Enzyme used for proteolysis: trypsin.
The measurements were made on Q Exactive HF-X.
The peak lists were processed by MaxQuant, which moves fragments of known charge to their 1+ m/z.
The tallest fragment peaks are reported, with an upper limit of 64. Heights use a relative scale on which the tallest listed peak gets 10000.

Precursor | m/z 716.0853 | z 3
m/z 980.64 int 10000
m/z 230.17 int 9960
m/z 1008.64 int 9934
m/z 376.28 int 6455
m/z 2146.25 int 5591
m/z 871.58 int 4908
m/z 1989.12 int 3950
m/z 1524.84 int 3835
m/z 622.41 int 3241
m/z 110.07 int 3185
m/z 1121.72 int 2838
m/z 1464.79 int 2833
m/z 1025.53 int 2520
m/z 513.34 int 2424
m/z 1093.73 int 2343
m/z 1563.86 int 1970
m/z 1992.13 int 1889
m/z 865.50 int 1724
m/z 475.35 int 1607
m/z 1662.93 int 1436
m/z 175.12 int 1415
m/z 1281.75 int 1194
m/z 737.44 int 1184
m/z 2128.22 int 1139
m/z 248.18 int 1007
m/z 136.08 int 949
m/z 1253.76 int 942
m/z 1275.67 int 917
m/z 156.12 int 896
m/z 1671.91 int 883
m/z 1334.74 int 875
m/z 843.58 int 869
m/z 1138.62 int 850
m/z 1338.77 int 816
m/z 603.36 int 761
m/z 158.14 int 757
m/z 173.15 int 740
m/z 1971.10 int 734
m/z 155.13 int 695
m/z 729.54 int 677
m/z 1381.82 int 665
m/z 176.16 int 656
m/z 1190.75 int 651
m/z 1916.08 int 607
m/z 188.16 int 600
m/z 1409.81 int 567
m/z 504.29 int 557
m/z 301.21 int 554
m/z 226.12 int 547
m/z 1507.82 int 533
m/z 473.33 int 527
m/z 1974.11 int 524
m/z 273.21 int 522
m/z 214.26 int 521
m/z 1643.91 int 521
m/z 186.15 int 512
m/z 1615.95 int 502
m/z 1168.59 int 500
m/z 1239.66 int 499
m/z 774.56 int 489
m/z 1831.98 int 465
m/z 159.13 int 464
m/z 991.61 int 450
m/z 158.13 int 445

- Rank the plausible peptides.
  [TMT6plex]-GK[TMT6plex]LNHLC[Carbamidomethyl]GADFVK[TMT6plex], confident

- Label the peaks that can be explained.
  * 376.28 = y1
* 475.35 = y2
* 622.41 = y3
* 737.44 = y4
* 865.50 = y6
* 1025.53 = y7
* 1138.62 = y8
* 1275.67 = y9
* 871.58 = b4
* 1008.64 = b5
* 1121.72 = b6
* 1281.75 = b7
* 1338.77 = b8
* 1409.81 = b9
* 1524.84 = b10
* 1671.91 = b11
* 991.61 = b5-NH3
* 1507.82 = b10-NH3
* 729.54 = a3
* 843.58 = a4
* 980.64 = a5
* 1093.73 = a6
* 1253.76 = a7
* 1381.82 = a9
* 1643.91 = a11
* 2146.25 = precursor
* 110.07 = immonium H
* 230.17 = intact tag